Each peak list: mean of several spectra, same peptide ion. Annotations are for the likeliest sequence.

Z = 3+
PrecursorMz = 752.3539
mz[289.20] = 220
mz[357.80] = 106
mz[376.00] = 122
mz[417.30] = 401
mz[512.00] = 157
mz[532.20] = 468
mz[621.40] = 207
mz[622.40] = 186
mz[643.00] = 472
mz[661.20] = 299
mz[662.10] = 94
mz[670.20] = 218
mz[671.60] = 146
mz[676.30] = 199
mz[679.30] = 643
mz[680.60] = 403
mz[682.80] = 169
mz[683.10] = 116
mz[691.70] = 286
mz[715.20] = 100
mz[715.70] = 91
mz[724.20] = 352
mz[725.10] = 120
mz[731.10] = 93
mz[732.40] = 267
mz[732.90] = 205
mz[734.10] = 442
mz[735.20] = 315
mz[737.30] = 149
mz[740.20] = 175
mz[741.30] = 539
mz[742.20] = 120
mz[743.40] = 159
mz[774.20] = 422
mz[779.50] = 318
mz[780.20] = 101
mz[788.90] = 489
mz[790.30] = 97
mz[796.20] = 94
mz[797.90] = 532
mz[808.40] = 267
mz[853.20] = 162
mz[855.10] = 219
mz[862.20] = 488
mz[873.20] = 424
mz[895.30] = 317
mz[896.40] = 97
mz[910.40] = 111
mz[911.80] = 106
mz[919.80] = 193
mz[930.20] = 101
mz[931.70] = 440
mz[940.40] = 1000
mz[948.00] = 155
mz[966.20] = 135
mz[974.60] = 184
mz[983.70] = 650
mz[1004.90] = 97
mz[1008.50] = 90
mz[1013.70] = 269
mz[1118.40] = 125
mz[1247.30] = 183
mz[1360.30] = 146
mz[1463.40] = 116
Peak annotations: 289.20 -> y2 +NR; 417.30 -> y4 +GA; 532.20 -> y5 +D; 679.30 -> y6 +F; 808.40 -> y7 +E; 895.30 -> y8 +S; 1008.50 -> y9 +L; 691.70 -> y13^2; 741.30 -> y14^2 +V; 797.90 -> y15^2 +I; 940.40 -> y18^2 +PGM; 376.00 -> b3 +EVF; 661.20 -> b6 +PGM; 774.20 -> b7 +I; 873.20 -> b8 +V; 1118.40 -> b11 +GGM; 680.60 -> b13^2 +EL; 724.20 -> b14^2 +S; 788.90 -> b15^2 +E; 862.20 -> b16^2 +F; 919.80 -> b17^2 +D; 983.70 -> b19^2 +GA; 790.30 -> y7-H2O; 682.80 -> y13-H2O^2; 732.40 -> y14-H2O^2; 662.10 -> b6 13C; 896.40 -> y8 13C
Top candidate: EVFPGMIVGGMELSEFDGANR
Confidence: 99%
Also possible: none
Modifications: none | Formula: C98H151N25O32S2 | Calculated mass: 2254.0398 Da | Bond coverage: 12 of 20 | Protein match: Thiamine thiazole synthase (thi2, P40998) | Species: Schizosaccharomyces pombe

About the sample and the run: The sample was obtained from Schizosaccharomyces pombe. Precursor fragmentation: CID. Fragment tolerance: 0.5 m/z.